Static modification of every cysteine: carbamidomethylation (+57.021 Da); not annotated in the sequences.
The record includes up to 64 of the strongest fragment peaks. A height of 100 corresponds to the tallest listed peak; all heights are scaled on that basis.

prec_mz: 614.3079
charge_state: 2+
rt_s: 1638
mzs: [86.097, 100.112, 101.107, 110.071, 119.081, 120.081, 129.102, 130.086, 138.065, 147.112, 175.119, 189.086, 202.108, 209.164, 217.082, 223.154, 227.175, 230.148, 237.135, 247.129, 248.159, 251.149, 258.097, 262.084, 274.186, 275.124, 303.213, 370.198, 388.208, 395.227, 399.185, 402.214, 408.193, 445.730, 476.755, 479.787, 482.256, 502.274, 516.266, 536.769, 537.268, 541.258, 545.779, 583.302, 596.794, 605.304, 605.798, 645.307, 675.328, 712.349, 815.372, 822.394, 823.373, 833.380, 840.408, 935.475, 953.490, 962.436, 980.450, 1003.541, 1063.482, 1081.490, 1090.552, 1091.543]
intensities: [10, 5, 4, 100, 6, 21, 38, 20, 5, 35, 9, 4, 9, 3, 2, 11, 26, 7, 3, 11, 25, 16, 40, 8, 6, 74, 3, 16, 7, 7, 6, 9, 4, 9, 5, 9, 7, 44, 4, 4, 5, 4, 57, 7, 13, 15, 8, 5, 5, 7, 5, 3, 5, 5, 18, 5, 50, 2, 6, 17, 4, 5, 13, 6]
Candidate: HHLQETSFTK
Assignment confidence: very strong, 99%
Formula: C54H82N16O17
Calculated mass: 1226.6044 Da
Explained intensity: 72%
Bond coverage: 9 of 9
Precursor neutral mass: 1226.601 Da
Order not fixed by the main ion series: none
Marked peaks: 147.11 [y1], 248.16 [y2], 395.23 [y3], 482.26 [y4], 583.30 [y5], 712.35 [y6], 840.41 [y7], 953.49 [y8], 1090.55 [y9], 545.78 [y9 2+], 275.12 [b2], 388.21 [b3], 516.27 [b4], 645.31 [b5], 833.38 [b7], 980.45 [b8], 1081.49 [b9], 541.26 [b9 2+], 129.10 [y1-H2O], 130.09 [y1-NH3], 230.15 [y2-H2O], 822.39 [y7-H2O], 823.37 [y7-NH3], 935.48 [y8-H2O], 536.77 [y9-H2O 2+], 537.27 [y9-NH3 2+], 370.20 [b3-H2O], 815.37 [b7-H2O], 408.19 [b7-H2O 2+], 962.44 [b8-H2O], 1063.48 [b9-H2O], 247.13 [a2], 605.30 [precursor-H2O 2+], 605.80 [precursor-NH3 2+], 189.09 [TS internal], 223.15 [HL-CO internal], 251.15 [HL internal], 86.10 [immonium L/I], 101.11 [immonium K], 110.07 [immonium H], 120.08 [immonium F]

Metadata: Sample origin: Homo sapiens. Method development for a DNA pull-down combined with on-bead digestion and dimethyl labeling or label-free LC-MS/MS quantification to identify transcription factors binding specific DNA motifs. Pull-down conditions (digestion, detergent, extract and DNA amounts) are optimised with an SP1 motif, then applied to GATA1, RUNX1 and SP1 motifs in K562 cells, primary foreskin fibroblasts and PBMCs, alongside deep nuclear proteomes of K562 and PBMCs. The sample: strain: K562; treatment: none (nuclear proteome); extract: nuclear extract, FASP digest; method: label-free, UPS2 spike-in. Which fragmentation method? HCD.